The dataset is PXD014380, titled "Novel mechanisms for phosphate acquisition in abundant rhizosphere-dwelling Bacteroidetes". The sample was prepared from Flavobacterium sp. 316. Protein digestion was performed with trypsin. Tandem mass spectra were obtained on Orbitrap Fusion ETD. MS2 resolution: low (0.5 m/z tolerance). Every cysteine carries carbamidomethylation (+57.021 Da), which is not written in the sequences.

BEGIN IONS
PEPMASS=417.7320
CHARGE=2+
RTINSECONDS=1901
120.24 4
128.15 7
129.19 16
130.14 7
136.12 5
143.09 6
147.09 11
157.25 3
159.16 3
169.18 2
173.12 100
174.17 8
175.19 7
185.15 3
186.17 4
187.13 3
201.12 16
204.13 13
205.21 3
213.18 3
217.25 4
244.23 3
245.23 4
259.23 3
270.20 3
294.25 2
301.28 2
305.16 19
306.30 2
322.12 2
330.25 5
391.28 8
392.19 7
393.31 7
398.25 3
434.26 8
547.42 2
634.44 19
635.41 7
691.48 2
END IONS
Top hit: SISIETGK
Estimated confidence: 99%
PTMs: none
Formula: C35H63N9O14
Monoisotopic mass: 833.4494 Da
Intensity explained: 65%
Bond coverage: 6 of 7
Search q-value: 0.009
Peaks accounted for: 129.19 is y1-H2O, 147.09 is y1, 173.12 is a2, 186.17 is y2-H2O, 201.12 is b2, 204.13 is y2, 270.20 is b3-H2O, 305.16 is y3, 434.26 is y4, 547.42 is y5, 634.44 is y6, 635.41 is y6 isotope